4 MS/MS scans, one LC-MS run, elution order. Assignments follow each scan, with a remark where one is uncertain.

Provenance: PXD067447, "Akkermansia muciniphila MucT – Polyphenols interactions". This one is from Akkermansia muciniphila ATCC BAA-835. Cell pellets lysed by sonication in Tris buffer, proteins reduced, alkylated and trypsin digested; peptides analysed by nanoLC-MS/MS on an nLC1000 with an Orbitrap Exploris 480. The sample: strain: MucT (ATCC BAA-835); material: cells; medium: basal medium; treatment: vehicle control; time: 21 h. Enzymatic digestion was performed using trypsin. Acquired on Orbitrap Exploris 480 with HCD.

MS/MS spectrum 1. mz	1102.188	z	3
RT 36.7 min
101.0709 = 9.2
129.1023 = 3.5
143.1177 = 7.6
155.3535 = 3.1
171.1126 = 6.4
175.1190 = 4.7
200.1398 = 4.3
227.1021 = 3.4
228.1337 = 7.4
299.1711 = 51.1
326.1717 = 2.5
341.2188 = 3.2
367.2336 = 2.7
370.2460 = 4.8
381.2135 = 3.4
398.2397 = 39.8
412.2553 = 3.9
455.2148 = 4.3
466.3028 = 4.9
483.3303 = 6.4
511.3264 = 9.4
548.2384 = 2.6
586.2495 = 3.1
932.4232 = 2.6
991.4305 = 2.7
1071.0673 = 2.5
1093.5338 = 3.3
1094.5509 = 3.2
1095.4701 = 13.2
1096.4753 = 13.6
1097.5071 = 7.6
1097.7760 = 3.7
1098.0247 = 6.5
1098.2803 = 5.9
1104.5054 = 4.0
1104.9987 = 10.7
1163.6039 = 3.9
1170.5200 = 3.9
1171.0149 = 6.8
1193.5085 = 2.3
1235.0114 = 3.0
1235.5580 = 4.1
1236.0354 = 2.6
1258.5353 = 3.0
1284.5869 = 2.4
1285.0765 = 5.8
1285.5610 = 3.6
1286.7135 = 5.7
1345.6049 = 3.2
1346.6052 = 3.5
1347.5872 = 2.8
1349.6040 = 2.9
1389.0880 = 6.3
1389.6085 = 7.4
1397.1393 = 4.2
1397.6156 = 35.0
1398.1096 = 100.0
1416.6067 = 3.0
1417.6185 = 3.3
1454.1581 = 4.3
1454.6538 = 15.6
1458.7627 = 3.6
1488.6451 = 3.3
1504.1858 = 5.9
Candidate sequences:
  GIQVLPEVEMPGHN[Ammonia-loss]M[Oxidation]ALAASYPEFCCNTKR (very low)
  GIQVLPEVEM[Oxidation]PGHN[Ammonia-loss]MALAASYPEFCCNTKR (very low)
These differ only in where the modification sits.
Peak annotations for the first candidate:
101.0709 = 9.2 Imm-Q
129.1023 = 3.5 none
143.1177 = 7.6 a(2)
155.3535 = 3.1 none
171.1126 = 6.4 b(2)
175.1190 = 4.7 y(1)
200.1398 = 4.3 internal QV-CO
227.1021 = 3.4 internal PE
228.1337 = 7.4 internal QV
299.1711 = 51.1 b(3)
326.1717 = 2.5 internal PEV
341.2188 = 3.2 internal IQV
367.2336 = 2.7 none
370.2460 = 4.8 a(4)
381.2135 = 3.4 b(4)-NH3
398.2397 = 39.8 b(4)
412.2553 = 3.9 none
455.2148 = 4.3 internal PEVE
466.3028 = 4.9 none
483.3303 = 6.4 a(5)
511.3264 = 9.4 b(5)
548.2384 = 2.6 none
586.2495 = 3.1 none
932.4232 = 2.6 none
991.4305 = 2.7 none
1071.0673 = 2.5 none
1093.5338 = 3.3 none
1094.5509 = 3.2 none
1095.4701 = 13.2 none
1096.4753 = 13.6 y(20)-NH3++
1097.5071 = 7.6 y(9)
1097.7760 = 3.7 none
1098.0247 = 6.5 none
1098.2803 = 5.9 none
1104.5054 = 4.0 b(21)++
1104.9987 = 10.7 y(20)++
1163.6039 = 3.9 none
1170.5200 = 3.9 y(21)++
1171.0149 = 6.8 y(21)++ 13C
1193.5085 = 2.3 none
1235.0114 = 3.0 y(22)++
1235.5580 = 4.1 none
1236.0354 = 2.6 none
1258.5353 = 3.0 none
1284.5869 = 2.4 none
1285.0765 = 5.8 none
1285.5610 = 3.6 none
1286.7135 = 5.7 none
1345.6049 = 3.2 none
1346.6052 = 3.5 none
1347.5872 = 2.8 y(11)
1349.6040 = 2.9 none
1389.0880 = 6.3 y(25)-NH3++
1389.6085 = 7.4 none
1397.1393 = 4.2 none
1397.6156 = 35.0 y(25)++
1398.1096 = 100.0 y(25)++ 13C
1416.6067 = 3.0 none
1417.6185 = 3.3 none
1454.1581 = 4.3 y(26)++
1454.6538 = 15.6 none
1458.7627 = 3.6 none
1488.6451 = 3.3 none
1504.1858 = 5.9 none

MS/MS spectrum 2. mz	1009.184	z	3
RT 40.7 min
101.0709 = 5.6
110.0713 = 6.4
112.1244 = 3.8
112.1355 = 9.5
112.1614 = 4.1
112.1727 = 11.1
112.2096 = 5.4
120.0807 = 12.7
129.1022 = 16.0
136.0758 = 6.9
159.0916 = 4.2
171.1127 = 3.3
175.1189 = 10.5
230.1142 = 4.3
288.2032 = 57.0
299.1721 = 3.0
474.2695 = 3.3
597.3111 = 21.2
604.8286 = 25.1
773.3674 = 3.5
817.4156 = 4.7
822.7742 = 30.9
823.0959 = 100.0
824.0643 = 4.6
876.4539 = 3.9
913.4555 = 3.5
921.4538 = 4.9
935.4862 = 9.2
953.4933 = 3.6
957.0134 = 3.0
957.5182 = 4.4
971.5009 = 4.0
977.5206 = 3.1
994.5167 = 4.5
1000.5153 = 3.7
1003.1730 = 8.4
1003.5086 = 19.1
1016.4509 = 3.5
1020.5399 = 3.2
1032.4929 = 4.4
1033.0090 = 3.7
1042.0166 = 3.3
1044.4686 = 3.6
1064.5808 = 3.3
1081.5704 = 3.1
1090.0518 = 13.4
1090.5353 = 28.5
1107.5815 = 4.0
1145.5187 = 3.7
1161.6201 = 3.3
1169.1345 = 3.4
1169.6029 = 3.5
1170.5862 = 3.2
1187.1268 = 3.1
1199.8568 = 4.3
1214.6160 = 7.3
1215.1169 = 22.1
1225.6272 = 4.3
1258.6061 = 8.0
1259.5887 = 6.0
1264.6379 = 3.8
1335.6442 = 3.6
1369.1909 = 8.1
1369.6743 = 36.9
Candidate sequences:
  TQLTDPRAVYEALGWDVRQIDGHDIR with an M+1 precursor (low)
Peak annotations:
101.0709 = 5.6 Imm-Q
110.0713 = 6.4 Imm-H
112.1244 = 3.8 none
112.1355 = 9.5 none
112.1614 = 4.1 none
112.1727 = 11.1 none
112.2096 = 5.4 none
120.0807 = 12.7 none
129.1022 = 16.0 none
136.0758 = 6.9 Imm-Y
159.0916 = 4.2 Imm-W
171.1127 = 3.3 none
175.1189 = 10.5 y(1)
230.1142 = 4.3 b(2)
288.2032 = 57.0 y(2)
299.1721 = 3.0 none
474.2695 = 3.3 none
597.3111 = 21.2 y(5)
604.8286 = 25.1 y(10)++
773.3674 = 3.5 none
817.4156 = 4.7 none
822.7742 = 30.9 none
823.0959 = 100.0 none
824.0643 = 4.6 none
876.4539 = 3.9 none
913.4555 = 3.5 none
921.4538 = 4.9 none
935.4862 = 9.2 none
953.4933 = 3.6 none
957.0134 = 3.0 none
957.5182 = 4.4 none
971.5009 = 4.0 none
977.5206 = 3.1 none
994.5167 = 4.5 none
1000.5153 = 3.7 none
1003.1730 = 8.4 p-NH3+++
1003.5086 = 19.1 p-NH3+++ 13C
1016.4509 = 3.5 none
1020.5399 = 3.2 none
1032.4929 = 4.4 none
1033.0090 = 3.7 none
1042.0166 = 3.3 none
1044.4686 = 3.6 none
1064.5808 = 3.3 none
1081.5704 = 3.1 none
1090.0518 = 13.4 none
1090.5353 = 28.5 none
1107.5815 = 4.0 none
1145.5187 = 3.7 none
1161.6201 = 3.3 none
1169.1345 = 3.4 none
1169.6029 = 3.5 none
1170.5862 = 3.2 none
1187.1268 = 3.1 none
1199.8568 = 4.3 none
1214.6160 = 7.3 b(21)++
1215.1169 = 22.1 b(21)++ 13C
1225.6272 = 4.3 none
1258.6061 = 8.0 none
1259.5887 = 6.0 none
1264.6379 = 3.8 none
1335.6442 = 3.6 none
1369.1909 = 8.1 none
1369.6743 = 36.9 none

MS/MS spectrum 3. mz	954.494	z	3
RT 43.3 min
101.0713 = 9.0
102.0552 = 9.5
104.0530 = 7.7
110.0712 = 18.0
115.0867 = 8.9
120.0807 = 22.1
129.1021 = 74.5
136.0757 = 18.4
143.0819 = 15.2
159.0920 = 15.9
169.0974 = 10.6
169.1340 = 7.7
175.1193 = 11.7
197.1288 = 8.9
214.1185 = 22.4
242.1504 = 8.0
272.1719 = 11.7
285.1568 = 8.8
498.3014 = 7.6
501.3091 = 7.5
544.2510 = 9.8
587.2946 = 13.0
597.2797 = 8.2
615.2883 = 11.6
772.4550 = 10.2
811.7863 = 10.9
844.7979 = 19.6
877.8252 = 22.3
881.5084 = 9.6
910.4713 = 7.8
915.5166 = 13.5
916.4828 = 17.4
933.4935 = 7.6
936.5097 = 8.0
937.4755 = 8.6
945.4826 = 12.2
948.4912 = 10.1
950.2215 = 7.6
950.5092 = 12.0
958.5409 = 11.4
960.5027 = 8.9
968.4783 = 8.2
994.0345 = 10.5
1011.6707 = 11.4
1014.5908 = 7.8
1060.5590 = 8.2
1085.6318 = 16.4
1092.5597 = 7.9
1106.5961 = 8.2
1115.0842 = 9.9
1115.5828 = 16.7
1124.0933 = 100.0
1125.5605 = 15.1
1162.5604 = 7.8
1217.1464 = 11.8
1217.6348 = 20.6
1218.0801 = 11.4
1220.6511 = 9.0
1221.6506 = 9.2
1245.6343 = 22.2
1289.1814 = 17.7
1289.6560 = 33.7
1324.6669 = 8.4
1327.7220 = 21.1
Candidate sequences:
  AAAASGWPYEDLC[Propionamide]EKIAELSLATPRK (very low)
Peak annotations:
101.0713 = 9.0 none
102.0552 = 9.5 Imm-E
104.0530 = 7.7 none
110.0712 = 18.0 none
115.0867 = 8.9 a(2)
120.0807 = 22.1 none
129.1021 = 74.5 y(1)-H2O
136.0757 = 18.4 Imm-Y
143.0819 = 15.2 b(2)
159.0920 = 15.9 Imm-W
169.0974 = 10.6 none
169.1340 = 7.7 none
175.1193 = 11.7 none
197.1288 = 8.9 none
214.1185 = 22.4 b(3)
242.1504 = 8.0 none
272.1719 = 11.7 none
285.1568 = 8.8 b(4)
498.3014 = 7.6 none
501.3091 = 7.5 y(4)
544.2510 = 9.8 none
587.2946 = 13.0 a(7)
597.2797 = 8.2 b(7)-H2O
615.2883 = 11.6 b(7)
772.4550 = 10.2 y(7)
811.7863 = 10.9 none
844.7979 = 19.6 none
877.8252 = 22.3 none
881.5084 = 9.6 none
910.4713 = 7.8 none
915.5166 = 13.5 none
916.4828 = 17.4 none
933.4935 = 7.6 none
936.5097 = 8.0 none
937.4755 = 8.6 none
945.4826 = 12.2 none
948.4912 = 10.1 p-H2O+++
950.2215 = 7.6 none
950.5092 = 12.0 none
958.5409 = 11.4 none
960.5027 = 8.9 none
968.4783 = 8.2 none
994.0345 = 10.5 y(17)++
1011.6707 = 11.4 none
1014.5908 = 7.8 y(9)
1060.5590 = 8.2 none
1085.6318 = 16.4 y(10)
1092.5597 = 7.9 none
1106.5961 = 8.2 none
1115.0842 = 9.9 y(19)-H2O++
1115.5828 = 16.7 y(19)-NH3++
1124.0933 = 100.0 y(19)++
1125.5605 = 15.1 none
1162.5604 = 7.8 none
1217.1464 = 11.8 y(20)++
1217.6348 = 20.6 none
1218.0801 = 11.4 none
1220.6511 = 9.0 none
1221.6506 = 9.2 none
1245.6343 = 22.2 y(21)++
1289.1814 = 17.7 none
1289.6560 = 33.7 none
1324.6669 = 8.4 y(23)++
1327.7220 = 21.1 none

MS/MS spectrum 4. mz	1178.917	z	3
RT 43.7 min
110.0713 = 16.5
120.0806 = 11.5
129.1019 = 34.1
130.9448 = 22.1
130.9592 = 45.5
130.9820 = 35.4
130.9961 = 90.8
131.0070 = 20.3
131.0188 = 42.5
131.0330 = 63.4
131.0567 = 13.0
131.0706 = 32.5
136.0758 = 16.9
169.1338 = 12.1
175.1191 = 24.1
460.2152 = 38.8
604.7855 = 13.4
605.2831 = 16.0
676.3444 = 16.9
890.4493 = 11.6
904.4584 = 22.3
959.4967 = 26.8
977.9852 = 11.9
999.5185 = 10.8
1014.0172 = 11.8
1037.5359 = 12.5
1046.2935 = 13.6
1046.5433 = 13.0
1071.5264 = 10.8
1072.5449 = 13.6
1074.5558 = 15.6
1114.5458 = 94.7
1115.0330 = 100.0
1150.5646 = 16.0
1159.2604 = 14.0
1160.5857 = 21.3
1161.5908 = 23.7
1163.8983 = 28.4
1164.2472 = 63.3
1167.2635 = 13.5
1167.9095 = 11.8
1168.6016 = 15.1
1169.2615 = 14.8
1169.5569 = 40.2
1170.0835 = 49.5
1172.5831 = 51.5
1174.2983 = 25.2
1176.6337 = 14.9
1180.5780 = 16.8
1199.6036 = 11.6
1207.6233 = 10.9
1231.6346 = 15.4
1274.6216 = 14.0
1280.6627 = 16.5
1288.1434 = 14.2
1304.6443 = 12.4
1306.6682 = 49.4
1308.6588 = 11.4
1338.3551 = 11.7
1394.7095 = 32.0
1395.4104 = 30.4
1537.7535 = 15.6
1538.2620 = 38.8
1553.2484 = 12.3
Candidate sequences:
  TSRDFSTGRAESAISAAVFASDAYISQGQEALAR with an M+1 precursor (low)
Peak annotations:
110.0713 = 16.5 none
120.0806 = 11.5 Imm-F
129.1019 = 34.1 none
130.9448 = 22.1 none
130.9592 = 45.5 none
130.9820 = 35.4 none
130.9961 = 90.8 none
131.0070 = 20.3 none
131.0188 = 42.5 none
131.0330 = 63.4 none
131.0567 = 13.0 none
131.0706 = 32.5 none
136.0758 = 16.9 Imm-Y
169.1338 = 12.1 none
175.1191 = 24.1 y(1)
460.2152 = 38.8 b(4)
604.7855 = 13.4 b(11)++
605.2831 = 16.0 b(11)++ 13C
676.3444 = 16.9 none
890.4493 = 11.6 none
904.4584 = 22.3 b(18)++
959.4967 = 26.8 y(9)
977.9852 = 11.9 b(19)++
999.5185 = 10.8 none
1014.0172 = 11.8 none
1037.5359 = 12.5 none
1046.2935 = 13.6 none
1046.5433 = 13.0 none
1071.5264 = 10.8 none
1072.5449 = 13.6 none
1074.5558 = 15.6 none
1114.5458 = 94.7 b(22)++
1115.0330 = 100.0 none
1150.5646 = 16.0 none
1159.2604 = 14.0 none
1160.5857 = 21.3 none
1161.5908 = 23.7 none
1163.8983 = 28.4 none
1164.2472 = 63.3 none
1167.2635 = 13.5 none
1167.9095 = 11.8 none
1168.6016 = 15.1 none
1169.2615 = 14.8 none
1169.5569 = 40.2 none
1170.0835 = 49.5 none
1172.5831 = 51.5 p-H2O+++
1174.2983 = 25.2 none
1176.6337 = 14.9 none
1180.5780 = 16.8 none
1199.6036 = 11.6 none
1207.6233 = 10.9 none
1231.6346 = 15.4 none
1274.6216 = 14.0 none
1280.6627 = 16.5 none
1288.1434 = 14.2 b(25)++
1304.6443 = 12.4 none
1306.6682 = 49.4 y(12)
1308.6588 = 11.4 none
1338.3551 = 11.7 none
1394.7095 = 32.0 none
1395.4104 = 30.4 none
1537.7535 = 15.6 y(30)++
1538.2620 = 38.8 y(30)++ 13C
1553.2484 = 12.3 none